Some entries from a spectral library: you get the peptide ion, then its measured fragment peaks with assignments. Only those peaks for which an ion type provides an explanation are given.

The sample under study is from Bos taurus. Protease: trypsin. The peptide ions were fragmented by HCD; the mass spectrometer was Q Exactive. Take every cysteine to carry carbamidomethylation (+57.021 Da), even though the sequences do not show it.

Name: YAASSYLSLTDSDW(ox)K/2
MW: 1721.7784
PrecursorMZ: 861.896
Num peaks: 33
147.1127 100 y1
159.0766 69 int(AS)
159.0912 46 imm. W
207.1127 505 a2
215.1396 50 int(LT)
230.1136 66 int(AAS)
235.1076 886 b2
277.1541 46 int(YL)
306.1460 246 b3
331.1764 602 y2-18
349.1873 225 y2
375.1669 94 b4-18
393.1762 123 b4
462.1984 102 b5-18
464.2133 50 y3
480.2042 55 b5
551.2458 249 y4
615.2764 63 a6
625.2639 100 b6-18
643.2772 50 b6
666.2742 164 y5
749.3033 54 y6-18
767.3193 426 y6
880.3997 261 y7
949.4214 98 y8-18
967.4354 999 y8
1080.5238 569 y9
1243.5869 332 y10
1312.6058 86 y11-18
1330.6261 368 y11
1399.6285 45 y12-18
1417.6510 332 y12
1488.6909 283 y13
Probability correct: 0.90

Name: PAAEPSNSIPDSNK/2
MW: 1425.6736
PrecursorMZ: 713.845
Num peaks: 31
141.1024 211 a2
147.1132 152 y1
169.0973 443 b2
201.0873 71 int(AE)
240.1339 463 b3
261.1571 55 y2
272.1233 66 int(AAE)
298.1413 33 int(AEP)
341.1819 216 a4
348.1869 122 y3
369.1766 697 b4
481.2381 56 y9(2+)
499.2532 65 int(PSNSI)
521.2474 36 y10-17(2+)
529.7594 132 y10(2+)
542.2532 95 y5-18
543.2454 82 y5-17
560.2676 980 y5
673.3549 39 y6
760.3844 64 y7
849.4103 58 b9-18
850.3900 50 b9-17
867.4153 118 b9
874.4224 52 y8
961.4555 40 y9
1041.4874 46 y10-17
1058.5132 999 y10
1079.5018 43 b11
1187.5507 74 y11
1258.5961 153 y12
1329.6260 63 y13
Probability correct: 0.99

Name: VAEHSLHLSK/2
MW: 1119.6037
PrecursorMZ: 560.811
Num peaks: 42
143.1181 483 a2
147.1126 541 y1
171.1127 602 b2
173.1289 170 int(SL-28)
201.0873 190 int(AE)
201.1235 156 int(SL)
216.1336 302 y2-18
234.1446 999 y2
249.0996 137 int(EH-18)
267.1075 237 int(EH)
300.1564 133 b3
338.1833 170 int(HSL)
347.2310 443 y3
387.6981 324 b7(2+)
402.2293 269 y7-18(2+)
409.2204 183 a4
411.2353 764 y7(2+)
437.2154 190 b4
444.2424 139 b8(2+)
451.2665 112 int(SLHL)
466.7525 581 y8-18(2+)
475.7559 358 y8(2+)
478.7561 109 b9-18(2+)
484.2893 316 y4
487.7546 266 b9(2+)
502.2686 145 y9-18(2+)
511.2748 761 y9(2+)
524.2490 139 b5
551.8024 535 precursor-18(2+)
597.3749 180 y5
619.3186 123 b6-18
637.3327 214 b6
684.4027 733 y6
746.3909 230 a7
774.3902 517 b7
821.4653 603 y7
859.4733 141 a8
887.4733 312 b8
932.5085 171 y8-18
950.5002 395 y8
956.4930 107 b9-18
974.5059 117 b9
Probability correct: 0.99